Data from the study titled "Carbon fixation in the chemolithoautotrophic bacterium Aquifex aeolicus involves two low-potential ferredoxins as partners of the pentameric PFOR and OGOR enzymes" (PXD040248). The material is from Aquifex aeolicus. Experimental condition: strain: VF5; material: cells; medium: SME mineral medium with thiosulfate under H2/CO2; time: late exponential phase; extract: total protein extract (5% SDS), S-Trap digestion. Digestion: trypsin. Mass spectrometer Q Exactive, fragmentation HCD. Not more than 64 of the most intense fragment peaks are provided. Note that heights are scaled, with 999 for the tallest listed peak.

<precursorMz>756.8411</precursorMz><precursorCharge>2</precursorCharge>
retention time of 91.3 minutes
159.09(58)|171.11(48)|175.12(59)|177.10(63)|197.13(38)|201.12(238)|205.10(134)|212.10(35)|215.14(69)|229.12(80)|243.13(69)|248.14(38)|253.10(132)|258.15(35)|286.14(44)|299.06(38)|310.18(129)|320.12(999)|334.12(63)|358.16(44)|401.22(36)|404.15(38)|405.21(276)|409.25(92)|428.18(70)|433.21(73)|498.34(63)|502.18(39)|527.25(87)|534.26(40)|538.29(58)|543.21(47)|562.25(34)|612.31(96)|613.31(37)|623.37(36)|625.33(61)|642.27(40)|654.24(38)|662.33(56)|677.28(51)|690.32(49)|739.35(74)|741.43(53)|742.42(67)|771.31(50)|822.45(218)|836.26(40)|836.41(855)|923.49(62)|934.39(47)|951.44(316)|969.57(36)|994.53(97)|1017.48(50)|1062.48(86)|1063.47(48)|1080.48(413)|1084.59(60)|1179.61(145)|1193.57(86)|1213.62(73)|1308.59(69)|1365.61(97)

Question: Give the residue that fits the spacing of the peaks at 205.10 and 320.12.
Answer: Difference 115.02, in line with aspartate (D) (residue mass 115.03).

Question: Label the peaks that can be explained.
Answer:
177.10  a2
201.12  internal-DI-CO
205.10  b2
212.10  internal-PN
215.14  internal-IE-CO
229.12  internal-DI
243.13  internal-IE
286.14  internal-GDI
310.18  y2
320.12  b3
358.16  internal-DIE
405.21  a4
409.25  y3
428.18  internal-PNSE
433.21  b4
527.25  internal-PNSEV
534.26  a5
538.29  y4
562.25  b5
625.33  y5
677.28  b6
739.35  y6
836.41  y7
951.44  y8
1062.48  y9-H2O
1063.47  y9-NH3
1080.48  y9
1193.57  y10
1308.59  y11
1365.61  y12

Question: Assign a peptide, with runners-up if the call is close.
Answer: FGDIEDPNSEVYK [fairly high]

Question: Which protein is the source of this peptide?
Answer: DMSO reductase chain B (dmsB1, O67279), residues 165 to 177.

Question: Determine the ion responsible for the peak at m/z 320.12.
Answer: The ion b3 accounts for m/z 320.12: the first 3 residues (FGD), charge 1+.

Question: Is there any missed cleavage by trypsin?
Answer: No missed cleavages.